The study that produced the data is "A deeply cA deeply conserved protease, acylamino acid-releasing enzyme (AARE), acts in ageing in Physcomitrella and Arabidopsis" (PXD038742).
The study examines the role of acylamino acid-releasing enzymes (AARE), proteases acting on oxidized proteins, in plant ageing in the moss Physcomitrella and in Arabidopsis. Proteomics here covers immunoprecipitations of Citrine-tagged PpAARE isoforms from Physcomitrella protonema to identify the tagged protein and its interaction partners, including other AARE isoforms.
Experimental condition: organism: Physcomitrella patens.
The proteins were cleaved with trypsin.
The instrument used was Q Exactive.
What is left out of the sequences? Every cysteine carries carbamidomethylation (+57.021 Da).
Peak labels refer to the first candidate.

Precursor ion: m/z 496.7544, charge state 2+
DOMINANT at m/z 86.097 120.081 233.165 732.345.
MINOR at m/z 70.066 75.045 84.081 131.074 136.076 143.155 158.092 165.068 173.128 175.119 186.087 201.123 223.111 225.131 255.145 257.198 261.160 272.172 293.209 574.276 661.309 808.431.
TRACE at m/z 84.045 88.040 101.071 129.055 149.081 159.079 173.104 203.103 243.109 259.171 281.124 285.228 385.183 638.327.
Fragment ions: 175.119 y1, 272.172 y2, 574.276 y6, 661.309 y7, 732.345 y8, 261.160 b2, 158.092 y1-NH3, 255.145 y2-NH3, 233.165 a2, 70.066 P immonium, 86.097 L/I immonium, 120.081 F immonium
Best match: FIASGGGMPR
Confidence: high, 98%
Lower-ranked matches: -
Molecular formula: C43H69N13O12S
Precursor error: +3.3 ppm
Share of listed intensity explained: 62%
Backbone bonds with an ion: 5 of 9
Precursor neutral mass: 991.494 Da
Order not fixed by the main ion series: F1-I2, G5-M8